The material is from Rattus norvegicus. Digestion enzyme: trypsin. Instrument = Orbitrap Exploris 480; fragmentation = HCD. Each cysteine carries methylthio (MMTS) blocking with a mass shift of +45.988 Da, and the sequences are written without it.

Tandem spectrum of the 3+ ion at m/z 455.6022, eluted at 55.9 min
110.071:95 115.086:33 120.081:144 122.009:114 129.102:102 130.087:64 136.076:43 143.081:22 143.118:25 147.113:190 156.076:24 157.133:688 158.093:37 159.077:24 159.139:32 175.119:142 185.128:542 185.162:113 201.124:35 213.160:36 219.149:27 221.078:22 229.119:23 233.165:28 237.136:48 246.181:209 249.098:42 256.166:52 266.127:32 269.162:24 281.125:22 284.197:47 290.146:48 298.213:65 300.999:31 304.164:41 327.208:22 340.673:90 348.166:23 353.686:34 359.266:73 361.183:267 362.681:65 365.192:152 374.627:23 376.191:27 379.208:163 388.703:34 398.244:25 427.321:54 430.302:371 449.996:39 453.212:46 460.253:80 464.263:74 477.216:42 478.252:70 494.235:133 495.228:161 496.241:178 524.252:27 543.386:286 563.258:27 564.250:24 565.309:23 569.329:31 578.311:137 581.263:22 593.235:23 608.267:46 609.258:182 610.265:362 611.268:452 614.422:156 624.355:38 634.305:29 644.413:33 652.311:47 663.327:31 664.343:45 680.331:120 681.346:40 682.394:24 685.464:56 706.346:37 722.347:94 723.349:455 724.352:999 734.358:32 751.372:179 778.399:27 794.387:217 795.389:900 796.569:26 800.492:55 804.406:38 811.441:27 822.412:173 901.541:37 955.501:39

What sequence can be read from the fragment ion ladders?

At charge 3+, a precursor m/z of 455.6022 gives a neutral mass of 1363.785 Da.

y series | from C-terminus | start H2O + H+ (19.018):
y1 147.113: +128.095 = K
y2 246.181: +99.068 = V
y3 359.266: +113.085 = L/I
y4 430.302: +71.036 = A
y5 543.386: +113.084 = L/I
y6 614.422: +71.036 = A
y7 685.464: +71.042 = A
y8 800.492: +115.028 = D
y9 901.541: +101.049 = T
What remains between the final y ion and the whole peptide (MH+)? 463.25 = a gap that this step does not resolve

With a proton (1.007) as the starting point, the b ladder from the N-terminus reads:
b? 365.192: +364.185 = a gap that this step does not resolve
b? 464.263: +99.071 = V
b? 565.309: +101.046 = T
b? 680.331: +115.022 = D
b? 751.372: +71.041 = A
b? 822.412: +71.040 = A

Reading, N- to C-terminus: [364.185 Da]VTDAALALVK (unresolved stretches are given as masses). L is written for L/I.

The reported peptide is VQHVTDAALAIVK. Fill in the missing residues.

364.185 Da is VQH, whose residues add up to 364.186.
Calculated mass 1363.782 Da; observed 1363.785 Da.

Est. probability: 99%
Labelled peaks:
110.07,imm(H)
129.10,y1-H2O
130.09,y1-NH3
147.11,y1
246.18,y2
256.17,internal AAL
284.20,internal AIV
298.21,internal LAI
340.67,b6 2+
348.17,b3-NH3
359.27,y3
365.19,b3
376.19,b7 2+
430.30,y4
453.21,internal HVTD
464.26,b4
543.39,y5
565.31,b5
569.33,y11 2+
614.42,y6
624.36,y12-H2O 2+
680.33,b6
685.46,y7
734.36,b7-NH3
751.37,b7
800.49,y8
804.41,b8-H2O
822.41,b8
901.54,y9